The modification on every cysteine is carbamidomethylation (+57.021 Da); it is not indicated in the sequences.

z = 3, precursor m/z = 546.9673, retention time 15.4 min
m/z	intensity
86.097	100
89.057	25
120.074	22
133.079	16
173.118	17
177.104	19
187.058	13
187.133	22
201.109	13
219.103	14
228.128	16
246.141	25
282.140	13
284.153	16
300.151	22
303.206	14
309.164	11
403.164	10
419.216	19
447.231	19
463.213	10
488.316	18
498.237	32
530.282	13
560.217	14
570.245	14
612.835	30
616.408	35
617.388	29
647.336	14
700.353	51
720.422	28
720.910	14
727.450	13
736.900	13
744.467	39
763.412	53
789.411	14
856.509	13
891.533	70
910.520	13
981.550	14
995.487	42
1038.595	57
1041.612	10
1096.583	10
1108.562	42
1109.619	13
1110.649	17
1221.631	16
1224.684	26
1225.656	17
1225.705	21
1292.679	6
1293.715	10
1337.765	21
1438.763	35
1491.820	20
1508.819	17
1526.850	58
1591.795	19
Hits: {"ISTIDAFFQSILRK": "99%"}
Monoisotopic mass: 1637.9141 Da
Bond coverage: 9 of 13
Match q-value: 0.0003
Labelled peaks: 303.206 y2 | 616.408 y5 | 744.467 y6 | 891.533 y7 | 1038.595 y8 | 1109.619 y9 | 1224.684 y10 | 612.835 y10++ | 1337.765 y11 | 763.412 y13++ | 530.282 b5 | 727.450 y6-NH3 | 1508.819 y13-NH3 | 284.153 b3-H2O | 300.151 IDA internal | 86.097 imm. L/I

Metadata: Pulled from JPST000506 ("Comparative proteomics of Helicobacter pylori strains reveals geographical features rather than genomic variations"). Sample details: organism: Helicobacter pylori. Peptides were produced with trypsin as the protease.